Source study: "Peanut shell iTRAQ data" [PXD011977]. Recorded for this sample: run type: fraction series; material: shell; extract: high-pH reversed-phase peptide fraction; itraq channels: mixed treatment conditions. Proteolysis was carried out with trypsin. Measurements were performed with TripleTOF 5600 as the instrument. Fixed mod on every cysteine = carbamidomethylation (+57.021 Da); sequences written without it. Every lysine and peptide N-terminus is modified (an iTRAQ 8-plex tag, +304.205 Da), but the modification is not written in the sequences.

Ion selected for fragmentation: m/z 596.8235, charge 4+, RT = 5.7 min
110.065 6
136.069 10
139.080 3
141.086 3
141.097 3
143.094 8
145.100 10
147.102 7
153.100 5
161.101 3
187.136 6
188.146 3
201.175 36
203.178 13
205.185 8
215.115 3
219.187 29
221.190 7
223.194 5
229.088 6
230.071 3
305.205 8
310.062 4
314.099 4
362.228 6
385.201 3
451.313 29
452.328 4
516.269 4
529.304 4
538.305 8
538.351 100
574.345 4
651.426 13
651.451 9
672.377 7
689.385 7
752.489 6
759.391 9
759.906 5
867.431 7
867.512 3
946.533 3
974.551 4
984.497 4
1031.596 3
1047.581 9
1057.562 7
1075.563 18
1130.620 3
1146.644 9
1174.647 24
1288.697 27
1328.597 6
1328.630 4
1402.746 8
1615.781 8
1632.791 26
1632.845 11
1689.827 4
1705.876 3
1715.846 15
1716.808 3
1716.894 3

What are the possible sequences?
GGGGRPSTTVNNDDTLSK (0.99)

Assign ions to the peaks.
362.228 b1+
451.313 y1+
538.351 y2+
651.426 y3+
672.377 b5-NH3+
752.489 y4+
759.391 b13++
867.431 b15++
867.512 y5+
974.551 b8+
1047.581 a9+
1057.562 b9-H2O+
1075.563 b9+
1174.647 b10+
1288.697 b11+
1402.746 b12+
1615.781 b14-NH3+
1632.791 b14+
1715.846 b15-H2O+
1716.808 b15-NH3+

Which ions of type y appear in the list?
y1, y2, y3, y4 and y5.